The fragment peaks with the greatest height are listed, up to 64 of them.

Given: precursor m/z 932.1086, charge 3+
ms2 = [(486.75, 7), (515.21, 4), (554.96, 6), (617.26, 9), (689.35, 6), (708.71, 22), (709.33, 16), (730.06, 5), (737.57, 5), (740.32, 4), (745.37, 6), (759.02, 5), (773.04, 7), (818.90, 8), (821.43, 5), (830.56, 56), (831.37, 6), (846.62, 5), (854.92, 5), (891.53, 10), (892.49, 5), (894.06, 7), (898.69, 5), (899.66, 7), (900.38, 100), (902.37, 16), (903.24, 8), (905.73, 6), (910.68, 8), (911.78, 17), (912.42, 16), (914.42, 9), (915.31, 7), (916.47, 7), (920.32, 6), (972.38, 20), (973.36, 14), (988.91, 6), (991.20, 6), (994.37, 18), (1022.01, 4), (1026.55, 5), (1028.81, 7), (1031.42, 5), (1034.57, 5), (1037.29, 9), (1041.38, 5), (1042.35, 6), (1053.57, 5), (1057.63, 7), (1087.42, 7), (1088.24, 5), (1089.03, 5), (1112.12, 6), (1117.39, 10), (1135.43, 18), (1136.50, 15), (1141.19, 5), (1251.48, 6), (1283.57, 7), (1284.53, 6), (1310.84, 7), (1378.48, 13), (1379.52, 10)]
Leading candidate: (tmt)-RGAPEGTVC(cam)GSDGADYPGEC(cam)QLLR, very high
Modifications: a TMT 6/10/11-plex tag on the N-terminus, carbamidomethylation on C9 and carbamidomethylation on C20 | Precursor mass error: +0.9 ppm | Explained intensity: 35% | Backbone bonds with an ion: 7 of 23 | Protein: Agrin (AGRN, O00468) | Protein positions: 277-300 | Measured neutral mass: 2793.304 Da | Stretches of unproven order: R1-A3, P4-E5, G6-D12, G13-D15, P17-G18, C20-R24
Marked peaks: 689.35 [y5], 972.38 [y8], 1135.43 [y9], 1378.48 [y12], 1141.19 [y21(2+)], 740.32 [b5], 708.71 [b12(2+)], 830.56 [b15(2+)], 911.78 [b16(2+)], 988.91 [b18(2+)], 1053.57 [b19(2+)], 1117.39 [y9-H2O], 1283.57 [b11-H2O], 973.36 [y8 isotope], 1136.50 [y9 isotope], 1379.52 [y12 isotope]

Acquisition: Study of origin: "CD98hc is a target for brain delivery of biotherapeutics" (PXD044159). The sample comes from Homo sapiens. The protein sample was treated with trypsin for digestion. The fragmentation method was CID, and the measurements were made on Orbitrap Fusion. Fragment m/z values are accurate only to about 0.5.